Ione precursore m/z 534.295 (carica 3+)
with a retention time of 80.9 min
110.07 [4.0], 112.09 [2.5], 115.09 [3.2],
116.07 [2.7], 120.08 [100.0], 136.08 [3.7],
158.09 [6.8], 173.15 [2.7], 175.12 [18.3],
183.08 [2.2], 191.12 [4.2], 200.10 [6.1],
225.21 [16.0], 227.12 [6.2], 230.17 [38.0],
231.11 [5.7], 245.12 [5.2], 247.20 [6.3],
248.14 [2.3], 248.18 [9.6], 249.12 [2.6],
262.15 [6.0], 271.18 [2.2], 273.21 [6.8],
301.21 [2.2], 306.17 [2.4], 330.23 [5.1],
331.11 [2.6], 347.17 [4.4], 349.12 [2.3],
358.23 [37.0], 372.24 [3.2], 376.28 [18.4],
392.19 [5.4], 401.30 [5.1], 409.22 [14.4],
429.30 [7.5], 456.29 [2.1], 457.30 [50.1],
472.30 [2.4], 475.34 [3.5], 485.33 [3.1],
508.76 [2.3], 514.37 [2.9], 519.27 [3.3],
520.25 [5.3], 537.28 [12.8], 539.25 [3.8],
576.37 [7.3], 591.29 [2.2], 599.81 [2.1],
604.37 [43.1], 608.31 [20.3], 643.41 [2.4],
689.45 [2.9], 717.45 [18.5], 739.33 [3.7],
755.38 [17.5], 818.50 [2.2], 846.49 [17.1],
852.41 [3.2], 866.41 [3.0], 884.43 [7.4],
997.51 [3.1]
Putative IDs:
* (tmt)-QVFLEFAQFSR, probability 99%
Modifications: a TMT 6/10/11-plex tag on the N-terminus | Theoretical neutral mass: 1599.8612 Da | Intensity explained: 76% | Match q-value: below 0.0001 | Species: Synechococcus elongatus | Stretches of unproven order: none
Labelled peaks:
| m/z | ion |
|---|---|
| 175.12 | y1 |
| 262.15 | y2 |
| 409.22 | y3 |
| 537.28 | y4 |
| 608.31 | y5 |
| 755.38 | y6 |
| 884.43 | y7 |
| 997.51 | y8 |
| 358.23 | b1 |
| 457.30 | b2 |
| 604.37 | b3 |
| 717.45 | b4 |
| 846.49 | b5 |
| 158.09 | y1-NH3 |
| 245.12 | y2-NH3 |
| 392.19 | y3-NH3 |
| 519.27 | y4-H2O |
| 520.25 | y4-NH3 |
| 591.29 | y5-NH3 |
| 866.41 | y7-H2O |
| 330.23 | a1 |
| 429.30 | a2 |
| 576.37 | a3 |
| 689.45 | a4 |
| 818.50 | a5 |
| 200.10 | int AQ |
| 347.17 | int FAQ |
| 112.09 | imm(R-NH3) |
| 120.08 | imm(F) |
| 230.17 | cleaved tag |

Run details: Material from Synechococcus elongatus PCC 7942 = FACHB-805 was analysed. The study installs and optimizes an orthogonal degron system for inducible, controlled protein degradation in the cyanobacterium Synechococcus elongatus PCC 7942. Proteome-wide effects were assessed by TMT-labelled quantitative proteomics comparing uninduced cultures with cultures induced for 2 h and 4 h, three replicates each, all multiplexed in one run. Enzyme used for proteolysis: trypsin.